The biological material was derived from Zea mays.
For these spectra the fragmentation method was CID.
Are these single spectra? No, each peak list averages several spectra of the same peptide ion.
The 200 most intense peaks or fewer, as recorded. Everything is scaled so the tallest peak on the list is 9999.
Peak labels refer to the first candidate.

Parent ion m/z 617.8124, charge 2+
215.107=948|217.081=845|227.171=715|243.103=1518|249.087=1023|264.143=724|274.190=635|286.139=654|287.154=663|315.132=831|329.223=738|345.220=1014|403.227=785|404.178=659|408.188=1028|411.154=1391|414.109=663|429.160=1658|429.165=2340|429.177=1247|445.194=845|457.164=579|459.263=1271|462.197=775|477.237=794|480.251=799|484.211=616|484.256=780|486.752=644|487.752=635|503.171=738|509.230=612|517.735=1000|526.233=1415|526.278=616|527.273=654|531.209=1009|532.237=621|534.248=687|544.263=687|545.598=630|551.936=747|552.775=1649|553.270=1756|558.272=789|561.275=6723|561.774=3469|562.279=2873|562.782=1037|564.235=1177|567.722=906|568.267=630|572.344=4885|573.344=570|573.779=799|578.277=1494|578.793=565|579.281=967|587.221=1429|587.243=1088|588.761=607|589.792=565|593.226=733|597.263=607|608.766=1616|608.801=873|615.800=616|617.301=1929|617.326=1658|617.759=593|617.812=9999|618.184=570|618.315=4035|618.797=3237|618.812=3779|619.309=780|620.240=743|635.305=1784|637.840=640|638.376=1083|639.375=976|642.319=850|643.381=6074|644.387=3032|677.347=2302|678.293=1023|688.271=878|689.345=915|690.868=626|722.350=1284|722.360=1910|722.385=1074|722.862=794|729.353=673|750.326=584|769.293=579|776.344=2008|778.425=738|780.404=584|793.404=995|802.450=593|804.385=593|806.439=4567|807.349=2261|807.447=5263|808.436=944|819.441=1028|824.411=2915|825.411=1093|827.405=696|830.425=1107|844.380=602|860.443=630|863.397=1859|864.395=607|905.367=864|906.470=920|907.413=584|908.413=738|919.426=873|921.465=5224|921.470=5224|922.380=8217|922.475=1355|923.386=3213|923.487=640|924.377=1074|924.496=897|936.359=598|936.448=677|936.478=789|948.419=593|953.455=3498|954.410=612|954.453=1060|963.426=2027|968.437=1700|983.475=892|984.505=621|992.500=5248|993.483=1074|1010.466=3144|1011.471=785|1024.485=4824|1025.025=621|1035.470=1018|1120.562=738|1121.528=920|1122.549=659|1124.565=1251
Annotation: y2 = 274.190 | y3 = 345.220 | y4 = 459.263 | y5 = 572.344 | y6 = 643.381 | y7 = 806.439 | y8 = 921.470 | y9 = 992.500 | y11 = 1120.562 | b4 = 243.103 | b6 = 429.177 | b9 = 776.344 | b6-H2O = 411.154 | a4 = 215.107 | prec-H2O++ = 608.801 | prec++ = 617.812 | y5 13C = 573.344 | prec++ 13C = 618.315 | prec++ 13C2 = 618.812 | prec++ 13C3 = 619.309 | y6 13C = 644.387 | y8 13C = 922.475 | y8 13C2 = 923.487
Sequences that fit: {"GGGAADYAINAVR": "99%"}
Calculated monoisotopic mass: 1233.6102 Da
Intensity explained: 28%
Bonds covered: 9 of 12
Order not shown by the fragments: G3-A4, V12-R13